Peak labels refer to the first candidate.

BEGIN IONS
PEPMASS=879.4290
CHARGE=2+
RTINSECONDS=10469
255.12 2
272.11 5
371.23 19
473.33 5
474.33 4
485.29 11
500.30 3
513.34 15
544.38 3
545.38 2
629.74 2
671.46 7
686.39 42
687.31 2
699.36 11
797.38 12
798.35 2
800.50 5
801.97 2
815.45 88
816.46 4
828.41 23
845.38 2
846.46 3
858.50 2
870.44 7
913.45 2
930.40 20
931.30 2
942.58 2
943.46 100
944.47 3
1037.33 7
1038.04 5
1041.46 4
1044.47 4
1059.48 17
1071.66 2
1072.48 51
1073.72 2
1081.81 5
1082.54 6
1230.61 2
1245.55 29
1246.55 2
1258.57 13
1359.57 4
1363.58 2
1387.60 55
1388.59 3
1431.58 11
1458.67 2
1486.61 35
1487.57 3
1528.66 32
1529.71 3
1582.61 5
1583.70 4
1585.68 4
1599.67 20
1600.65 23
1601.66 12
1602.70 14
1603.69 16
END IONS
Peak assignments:
y2 +PR 272.11
y3 +V 371.23
y4 +E 500.30
y5 +W 686.39
y6 +E 815.45
y7 +D 930.40
y8 +E 1059.48
y9 +W 1245.55
y10 +W 1431.58
b2 +[+229.1629]-PW 513.34
b3 +W 699.36
b4 +E 828.41
b5 +D 943.46
b6 +E 1072.48
b7 +W 1258.57
b8 +E 1387.60
b9 +V 1486.61
b10 +P 1583.70
y2-NH3 255.12
y6-H2O 797.38
y8-H2O 1041.46
a2 485.29
a3 671.46
a4 800.50
a6 1044.47
a7 1230.61
a8 1359.57
a9 1458.67
precursor-H2O^2+ 870.44
y5 isotope 687.31
y6 isotope 816.46
y7 isotope 931.30
b5 isotope 944.47
y9 isotope 1246.55
b8 isotope 1388.59
b9 isotope 1487.57
Suggested sequence: [+229.1629]-PWWEDEWEVPR (confident)
Modified residues: a TMT 6/10/11-plex tag on the N-terminus
Precursor error: +1.3 ppm
Explained intensity: 77%
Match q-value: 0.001
Protein: Tyrosine-protein kinase Lck (LCK, P06239)
Residues: 232-242
Observed mass: 1756.843 Da
Residues whose order the peaks leave open: none

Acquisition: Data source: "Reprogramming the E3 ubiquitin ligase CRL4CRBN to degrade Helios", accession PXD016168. The sample was sourced from Homo sapiens. The sample: run type: fraction series; strain: Jurkat; material: cells; health: T-cell acute lymphoblastic leukemia cell line; time: 4 hours; tmt channels: vehicle (DMSO) x3, ALV1 1 µM, ALV2 1 µM; fraction: 2. Enzymatic digestion was performed using trypsin. The instrument in this experiment was Orbitrap Fusion Lumos; ions were fragmented by CID. Fragment masses are of low resolution, good to about 0.5 m/z.